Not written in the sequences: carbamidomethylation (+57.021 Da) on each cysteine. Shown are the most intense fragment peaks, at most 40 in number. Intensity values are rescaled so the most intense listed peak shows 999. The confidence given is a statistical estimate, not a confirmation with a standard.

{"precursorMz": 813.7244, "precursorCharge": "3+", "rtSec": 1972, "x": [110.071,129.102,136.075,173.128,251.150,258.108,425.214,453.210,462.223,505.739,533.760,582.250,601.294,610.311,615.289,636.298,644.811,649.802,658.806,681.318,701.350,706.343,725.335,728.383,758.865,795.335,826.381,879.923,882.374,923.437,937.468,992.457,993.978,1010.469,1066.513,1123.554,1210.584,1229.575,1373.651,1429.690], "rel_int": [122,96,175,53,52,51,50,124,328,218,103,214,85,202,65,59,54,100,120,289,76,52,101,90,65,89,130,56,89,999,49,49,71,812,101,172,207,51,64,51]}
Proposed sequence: SDLHEVKQEYSISPTDFCRK [99%]
Modified residues: only the fixed ones
Theoretical neutral mass: 2438.1536 Da
Mass error: -0.9 ppm
Intensity explained: 90%
Cleavages seen: 12 of 19
Protein: Mitochondrial Rho GTPase 1 (RHOT1, Q8IXI2)
Species: Homo sapiens
Observed mass: 2438.151 Da
Order not shown by the fragments: S1-H4, K7-Q8, F17-K20
Peak assignments: imm. H (110.071), y1-H2O (129.102), imm. Y (136.075), int(LH) (251.150), int(QE) (258.108), a4 (425.214), b4 (453.210), y7^2 (462.223), y8^2 (505.739), b9^2 (533.760), b5 (582.250), y4 (610.311), b10^2 (615.289), b11-H2O^2 (649.802), b11^2 (658.806), b6 (681.318), b12-H2O^2 (706.343), y5 (725.335), b13^2 (758.865), y6 (826.381), y14^2 (879.923), y7 (923.437), b8 (937.468), y8-H2O (992.457), y16^2 (993.978), y8 (1010.469), b9 (1066.513), y9 (1123.554), y10 (1210.584), b10 (1229.575), y11 (1373.651), b12 (1429.690)

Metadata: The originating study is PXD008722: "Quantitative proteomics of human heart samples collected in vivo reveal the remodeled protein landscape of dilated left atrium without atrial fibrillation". The specimen is from Homo sapiens. Sample conditions: material: right atrium biopsy; clinical group: mitral valve regurgitation; fraction: 12. Peptides were generated by digestion with trypsin. Which instrument and fragmentation? Q Exactive and HCD.